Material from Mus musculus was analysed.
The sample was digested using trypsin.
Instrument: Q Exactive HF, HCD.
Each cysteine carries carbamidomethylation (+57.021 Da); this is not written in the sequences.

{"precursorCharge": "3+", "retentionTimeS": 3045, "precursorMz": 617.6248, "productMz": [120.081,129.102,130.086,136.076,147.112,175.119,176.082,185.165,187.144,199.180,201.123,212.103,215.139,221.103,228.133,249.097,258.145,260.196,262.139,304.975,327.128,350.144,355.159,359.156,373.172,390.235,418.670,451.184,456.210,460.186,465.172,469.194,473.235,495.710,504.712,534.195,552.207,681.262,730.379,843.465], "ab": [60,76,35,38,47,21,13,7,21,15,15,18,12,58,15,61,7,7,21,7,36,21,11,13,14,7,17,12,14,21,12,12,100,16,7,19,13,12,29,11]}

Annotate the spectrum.
- imm. F, 120.081
- y1-H2O+, 129.102
- y1-NH3+, 130.086
- y1+, 147.112
- int. SL, 201.123
- int. PN, 212.103
- a2+, 221.103
- b2+, 249.097
- int. LGS, 258.145
- y2+, 262.139
- int. PND, 327.128
- b3+, 350.144
- y3-NH3+, 359.156
- b7++, 418.670
- int. TDSF, 451.184
- y4-NH3+, 456.210
- b8-H2O++, 460.186
- b4+, 465.172
- b8++, 469.194
- y4+, 473.235
- b9-H2O++, 495.710
- b9++, 504.712
- b5-H2O+, 534.195
- b5+, 552.207
- b6-H2O+, 681.262
- y7+, 730.379
- y8+, 843.465

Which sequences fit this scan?
* (pyro)-QHTDSFHTALGSLPNDK, probability 0.99

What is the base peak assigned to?
For m/z 473.235, the assignment is y4+: the last 4 residues (PNDK), charge 1+.

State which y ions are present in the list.
y1, y2, y4, y7 and y8.